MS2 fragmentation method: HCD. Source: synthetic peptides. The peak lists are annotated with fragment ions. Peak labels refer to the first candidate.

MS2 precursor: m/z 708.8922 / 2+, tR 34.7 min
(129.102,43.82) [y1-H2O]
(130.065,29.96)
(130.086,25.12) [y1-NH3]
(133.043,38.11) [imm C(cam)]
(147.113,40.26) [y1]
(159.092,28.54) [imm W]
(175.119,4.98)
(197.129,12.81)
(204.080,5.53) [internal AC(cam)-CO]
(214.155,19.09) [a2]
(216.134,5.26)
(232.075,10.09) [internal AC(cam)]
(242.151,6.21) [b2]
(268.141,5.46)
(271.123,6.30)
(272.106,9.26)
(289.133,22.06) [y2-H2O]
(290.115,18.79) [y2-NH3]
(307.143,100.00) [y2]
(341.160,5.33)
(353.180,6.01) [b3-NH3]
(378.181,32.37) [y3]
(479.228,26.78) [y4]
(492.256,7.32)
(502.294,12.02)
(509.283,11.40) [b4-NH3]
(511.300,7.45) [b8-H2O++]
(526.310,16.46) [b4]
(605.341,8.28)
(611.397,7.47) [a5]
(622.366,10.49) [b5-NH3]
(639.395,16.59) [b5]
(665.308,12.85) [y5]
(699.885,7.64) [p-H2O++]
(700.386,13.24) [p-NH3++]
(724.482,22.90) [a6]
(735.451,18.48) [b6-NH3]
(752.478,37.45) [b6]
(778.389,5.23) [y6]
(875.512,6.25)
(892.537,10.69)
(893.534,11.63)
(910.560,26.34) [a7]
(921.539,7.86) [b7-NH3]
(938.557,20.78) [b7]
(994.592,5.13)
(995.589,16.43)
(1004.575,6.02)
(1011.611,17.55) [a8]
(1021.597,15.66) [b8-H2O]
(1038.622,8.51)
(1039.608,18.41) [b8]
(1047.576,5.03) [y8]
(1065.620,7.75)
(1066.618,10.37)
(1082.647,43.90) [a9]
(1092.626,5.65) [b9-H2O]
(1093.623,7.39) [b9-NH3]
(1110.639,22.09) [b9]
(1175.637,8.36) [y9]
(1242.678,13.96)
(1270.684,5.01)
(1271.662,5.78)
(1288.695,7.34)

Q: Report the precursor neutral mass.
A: M = (m/z − 1.00728) × 2 = 1415.770 Da.

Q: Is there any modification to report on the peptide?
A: Yes. What should be reported: carbamidomethylation on C10.

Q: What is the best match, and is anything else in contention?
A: {"QLQRLLWTAC(cam)K": 0.99}

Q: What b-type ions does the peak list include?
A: b2, b4, b5, b6, b7, b8 and b9.

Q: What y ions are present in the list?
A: y1, y2, y3, y4, y5, y6, y8 and y9.